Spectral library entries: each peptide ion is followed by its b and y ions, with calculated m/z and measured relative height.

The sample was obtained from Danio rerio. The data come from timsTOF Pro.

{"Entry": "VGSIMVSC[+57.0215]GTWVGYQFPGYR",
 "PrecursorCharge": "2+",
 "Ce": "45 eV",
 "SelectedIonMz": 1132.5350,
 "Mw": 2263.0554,
 "msms": [
  {"m_z": 338.182, "int": 0.47, "assignment": "y2"},
  {"m_z": 395.204, "int": 0.68, "assignment": "y3"},
  {"m_z": 488.254, "int": 1.00, "assignment": "b5"},
  {"m_z": 492.257, "int": 0.85, "assignment": "y4"},
  {"m_z": 587.322, "int": 0.26, "assignment": "b6"},
  {"m_z": 639.325, "int": 0.84, "assignment": "y5"},
  {"m_z": 674.354, "int": 0.35, "assignment": "b7"},
  {"m_z": 767.383, "int": 0.21, "assignment": "y6"},
  {"m_z": 834.385, "int": 0.13, "assignment": "b8"},
  {"m_z": 930.447, "int": 0.63, "assignment": "y7"},
  {"m_z": 987.468, "int": 0.46, "assignment": "y8"},
  {"m_z": 992.454, "int": 0.32, "assignment": "b10"},
  {"m_z": 1086.537, "int": 0.32, "assignment": "y9"},
  {"m_z": 1277.602, "int": 0.13, "assignment": "b12"},
  {"m_z": 1430.685, "int": 0.15, "assignment": "y12"}
]}

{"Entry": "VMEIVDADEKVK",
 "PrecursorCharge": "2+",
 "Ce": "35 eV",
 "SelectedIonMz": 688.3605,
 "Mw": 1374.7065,
 "msms": [
  {"m_z": 231.116, "int": 0.75, "assignment": "b2"},
  {"m_z": 360.159, "int": 0.14, "assignment": "b3"},
  {"m_z": 374.276, "int": 0.79, "assignment": "y3"},
  {"m_z": 473.243, "int": 0.60, "assignment": "b4"},
  {"m_z": 503.319, "int": 0.11, "assignment": "y4"},
  {"m_z": 618.346, "int": 0.38, "assignment": "y5"},
  {"m_z": 687.338, "int": 0.40, "assignment": "b6"},
  {"m_z": 689.383, "int": 0.85, "assignment": "y6"},
  {"m_z": 758.375, "int": 0.12, "assignment": "b7"},
  {"m_z": 804.410, "int": 1.00, "assignment": "y7"},
  {"m_z": 903.478, "int": 0.70, "assignment": "y8"},
  {"m_z": 1016.562, "int": 0.32, "assignment": "y9"},
  {"m_z": 1145.605, "int": 0.12, "assignment": "y10"},
  {"m_z": 1276.645, "int": 0.11, "assignment": "y11"}
]}

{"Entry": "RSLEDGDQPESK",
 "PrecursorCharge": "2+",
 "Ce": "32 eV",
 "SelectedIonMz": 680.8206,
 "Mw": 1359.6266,
 "msms": [
  {"m_z": 234.145, "int": 0.14, "assignment": "y2"},
  {"m_z": 357.224, "int": 0.77, "assignment": "b3"},
  {"m_z": 363.187, "int": 0.48, "assignment": "y3"},
  {"m_z": 460.240, "int": 1.00, "assignment": "y4"},
  {"m_z": 486.267, "int": 0.45, "assignment": "b4"},
  {"m_z": 588.299, "int": 0.38, "assignment": "y5"},
  {"m_z": 601.294, "int": 0.47, "assignment": "b5"},
  {"m_z": 658.315, "int": 0.53, "assignment": "b6"},
  {"m_z": 760.347, "int": 0.52, "assignment": "y7"},
  {"m_z": 773.342, "int": 0.67, "assignment": "b7"},
  {"m_z": 875.374, "int": 0.53, "assignment": "y8"},
  {"m_z": 901.401, "int": 0.53, "assignment": "b8"},
  {"m_z": 1004.417, "int": 0.17, "assignment": "y9"},
  {"m_z": 1127.496, "int": 0.79, "assignment": "b10"},
  {"m_z": 1204.533, "int": 0.14, "assignment": "y11"}
]}

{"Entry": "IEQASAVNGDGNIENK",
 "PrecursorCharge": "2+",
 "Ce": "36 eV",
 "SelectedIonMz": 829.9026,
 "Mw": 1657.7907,
 "msms": [
  {"m_z": 243.134, "int": 0.85, "assignment": "b2"},
  {"m_z": 261.156, "int": 0.39, "assignment": "y2"},
  {"m_z": 371.193, "int": 0.79, "assignment": "b3"},
  {"m_z": 390.198, "int": 0.73, "assignment": "y3"},
  {"m_z": 442.230, "int": 0.58, "assignment": "b4"},
  {"m_z": 503.282, "int": 0.31, "assignment": "y4"},
  {"m_z": 529.262, "int": 0.42, "assignment": "b5"},
  {"m_z": 600.299, "int": 0.35, "assignment": "b6"},
  {"m_z": 674.347, "int": 0.15, "assignment": "y6"},
  {"m_z": 699.367, "int": 0.15, "assignment": "b7"},
  {"m_z": 789.374, "int": 1.00, "assignment": "y7"},
  {"m_z": 813.410, "int": 0.27, "assignment": "b8"},
  {"m_z": 846.395, "int": 0.31, "assignment": "y8"},
  {"m_z": 960.438, "int": 0.72, "assignment": "y9"},
  {"m_z": 1042.480, "int": 0.76, "assignment": "b11"},
  {"m_z": 1059.506, "int": 0.14, "assignment": "y10"},
  {"m_z": 1217.576, "int": 0.17, "assignment": "y12"}
]}

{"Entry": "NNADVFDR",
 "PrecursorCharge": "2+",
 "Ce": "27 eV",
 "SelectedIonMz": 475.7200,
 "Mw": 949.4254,
 "msms": [
  {"m_z": 229.093, "int": 1.00, "assignment": "b2"},
  {"m_z": 290.146, "int": 0.86, "assignment": "y2"},
  {"m_z": 300.130, "int": 0.70, "assignment": "b3"},
  {"m_z": 415.157, "int": 0.29, "assignment": "b4"},
  {"m_z": 437.214, "int": 0.72, "assignment": "y3"},
  {"m_z": 536.283, "int": 0.73, "assignment": "y4"},
  {"m_z": 651.310, "int": 0.73, "assignment": "y5"},
  {"m_z": 661.294, "int": 0.27, "assignment": "b6"},
  {"m_z": 722.347, "int": 0.38, "assignment": "y6"},
  {"m_z": 836.390, "int": 0.28, "assignment": "y7"}
]}